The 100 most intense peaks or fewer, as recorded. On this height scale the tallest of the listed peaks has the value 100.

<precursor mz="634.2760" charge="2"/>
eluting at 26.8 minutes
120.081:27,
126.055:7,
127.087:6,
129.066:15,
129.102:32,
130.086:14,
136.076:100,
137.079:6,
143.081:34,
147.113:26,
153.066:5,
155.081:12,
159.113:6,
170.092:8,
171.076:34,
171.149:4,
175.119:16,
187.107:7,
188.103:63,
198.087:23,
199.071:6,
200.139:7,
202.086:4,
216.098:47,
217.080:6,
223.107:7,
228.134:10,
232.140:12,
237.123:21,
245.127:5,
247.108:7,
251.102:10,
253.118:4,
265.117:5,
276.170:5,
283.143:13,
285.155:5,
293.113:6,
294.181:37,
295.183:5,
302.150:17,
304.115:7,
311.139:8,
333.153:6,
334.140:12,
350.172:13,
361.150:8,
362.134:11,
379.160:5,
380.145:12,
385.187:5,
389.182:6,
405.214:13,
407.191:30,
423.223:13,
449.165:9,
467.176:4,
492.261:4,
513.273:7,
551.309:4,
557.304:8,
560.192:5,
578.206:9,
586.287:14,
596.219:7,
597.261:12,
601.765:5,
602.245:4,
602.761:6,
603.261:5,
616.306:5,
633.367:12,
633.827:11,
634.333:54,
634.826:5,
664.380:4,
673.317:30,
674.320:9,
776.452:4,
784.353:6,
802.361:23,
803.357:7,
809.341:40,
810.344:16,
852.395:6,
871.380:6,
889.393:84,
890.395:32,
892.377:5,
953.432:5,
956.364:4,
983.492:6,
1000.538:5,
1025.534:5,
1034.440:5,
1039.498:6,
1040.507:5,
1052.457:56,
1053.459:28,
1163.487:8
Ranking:
  NTYSESYEFK, secure
Theoretical neutral mass: 1266.5404 Da | Mass error: -2.4 ppm | Share of listed intensity explained: 59% | Order not fixed by the main ion series: N1-T2
Identified fragments: Y immonium 136.08, y7+ 889.39, a2+ 188.10, y8+ 1052.46, b2+ 216.10, y2+ 294.18, y1-H2O+ 129.10, y7+ iso1 890.40, y5+ 673.32, y8+ iso1 1053.46, F immonium 120.08, y1+ 147.11, b2-H2O+ 198.09, y6+ 802.36, internal-TY-CO 237.12, y1-NH3+ 130.09, y4+ 586.29, y3-H2O+ 405.21, y3+ 423.22, internal-YSE 380.15, b3-NH3+ 362.13, internal-YS 251.10, b5-NH3+ 578.21, y5+ iso1 674.32, b4-NH3+ 449.17, b3-H2O+ 361.15, y6+ iso1 803.36, internal-YS-CO 223.11, internal-SES 304.12, internal-TY-H2O 247.11, Y immonium iso1 137.08, internal-SE 217.08, internal-YE 293.11, b2-NH3+ 199.07, y6-H2O+ 784.35, y7-H2O+ 871.38, y2+ iso1 295.18, b3+ 379.16, internal-TY 265.12, y8-H2O+ 1034.44, y2-H2O+ 276.17, b8-H2O+ 956.36, internal-YSES 467.18

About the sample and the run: Cleaved with trypsin. Instrument = Q Exactive HF; fragmentation = HCD.